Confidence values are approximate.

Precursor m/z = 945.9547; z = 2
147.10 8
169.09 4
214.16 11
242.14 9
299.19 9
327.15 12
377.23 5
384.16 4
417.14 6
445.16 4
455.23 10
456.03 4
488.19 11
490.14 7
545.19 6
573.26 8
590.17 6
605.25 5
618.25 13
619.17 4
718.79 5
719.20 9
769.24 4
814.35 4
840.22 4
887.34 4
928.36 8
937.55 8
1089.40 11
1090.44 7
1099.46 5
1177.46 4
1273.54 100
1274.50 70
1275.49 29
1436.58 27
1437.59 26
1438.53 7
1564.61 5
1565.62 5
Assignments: 1089.40 [y10]; 545.19 [y10^2+]; 1273.54 [y12]; 1436.58 [y13]; 719.20 [y13^2+]; 1564.61 [y14]; 214.16 [b3]; 327.15 [b4]; 455.23 [b5]; 618.25 [b6]; 887.34 [y8-H2O]; 299.19 [a4]; 590.17 [a6]; 488.19 [y9-H2O^2+ or y9-NH3^2+]; 456.03 [b5 isotope]; 619.17 [b6 isotope]; 1090.44 [y10 isotope]; 1274.50 [y12 isotope]; 1437.59 [y13 isotope]; 1565.62 [y14 isotope]
Top hit: AAALQYPSPSAAQDMVDR
Confidence: 90%
Other possibilities: none close
Modified residues: none
Molecular formula: C80H127N23O28S
Monoisotopic mass: 1889.8942 Da
Matched intensity: 72%
Bond coverage: 5 of 17
Protein: Breast cancer anti-estrogen resistance protein 1 (Bcar1, Q61140)
Organism: Mus musculus

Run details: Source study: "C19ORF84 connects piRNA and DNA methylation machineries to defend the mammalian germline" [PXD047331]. Biological source: Mus musculus. Digestion: trypsin. Recorded with HCD fragmentation (instrument: Orbitrap Fusion Lumos). Expect fragment mass errors of up to 0.5 m/z.